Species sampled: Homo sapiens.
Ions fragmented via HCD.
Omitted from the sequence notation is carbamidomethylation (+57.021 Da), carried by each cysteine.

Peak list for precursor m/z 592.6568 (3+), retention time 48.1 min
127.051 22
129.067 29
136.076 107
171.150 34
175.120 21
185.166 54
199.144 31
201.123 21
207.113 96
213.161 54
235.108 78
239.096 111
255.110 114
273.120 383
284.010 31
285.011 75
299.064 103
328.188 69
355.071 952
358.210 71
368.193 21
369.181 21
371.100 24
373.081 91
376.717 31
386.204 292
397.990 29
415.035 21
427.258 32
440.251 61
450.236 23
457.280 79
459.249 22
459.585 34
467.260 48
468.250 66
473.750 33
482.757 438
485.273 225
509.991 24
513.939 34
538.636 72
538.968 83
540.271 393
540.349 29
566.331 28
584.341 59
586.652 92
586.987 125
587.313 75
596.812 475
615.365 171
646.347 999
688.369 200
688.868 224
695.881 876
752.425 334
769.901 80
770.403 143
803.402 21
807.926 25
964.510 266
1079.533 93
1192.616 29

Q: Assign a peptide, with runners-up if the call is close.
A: GSQLVVLDPDHPLMVR, probability 99%

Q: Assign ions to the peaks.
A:
175.120 → y1
615.365 → y5
752.425 → y6
376.717 → y6^2
964.510 → y8
482.757 → y8^2
1079.533 → y9
540.271 → y9^2
1192.616 → y10
596.812 → y10^2
646.347 → y11^2
695.881 → y12^2
273.120 → b3
386.204 → b4
485.273 → b5
584.341 → b6
473.750 → y8-H2O^2
127.051 → b2-H2O
255.110 → b3-H2O
368.193 → b4-H2O
369.181 → b4-NH3
467.260 → b5-H2O
468.250 → b5-NH3
566.331 → b6-H2O
358.210 → a4
457.280 → a5
586.652 → p-H2O^3
171.150 → int. VV-CO
185.166 → int. LV-CO
199.144 → int. VV
213.161 → int. LV
328.188 → int. VLD
427.258 → int. VVLD
586.987 → p-H2O^3 iso1

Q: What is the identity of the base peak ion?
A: m/z 646.347 is assigned as y11^2, that is, the last 11 residues (VLDPDHPLMVR), charge 2+.